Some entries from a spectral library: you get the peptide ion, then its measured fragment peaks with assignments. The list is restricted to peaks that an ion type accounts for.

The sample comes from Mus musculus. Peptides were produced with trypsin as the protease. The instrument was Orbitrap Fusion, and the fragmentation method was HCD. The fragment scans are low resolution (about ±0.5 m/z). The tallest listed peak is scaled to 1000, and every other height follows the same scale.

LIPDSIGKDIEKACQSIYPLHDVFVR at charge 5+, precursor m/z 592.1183
136.09; 275 [immonium Y]
175.13; 124 [y1]
199.20; 1000 [a2]
227.19; 270 [b2]
386.90; 449 [y6++]
491.97; 461 [y8++]
520.31; 204 [y4]
573.51; 282 [y9++]
635.35; 311 [y5]
636.36; 133 [y5 iso1]
673.63; 214 [y17+++ or y11++]
772.47; 259 [y6]
773.60; 369 [y20+++]
824.61; 136 [y14++ or b8]
878.73; 139 [y23+++]
982.53; 414 [y8]
983.55; 281 [y8 iso1]
1163.58; 119 [b11-H2O]
Confidence: very strong, 99%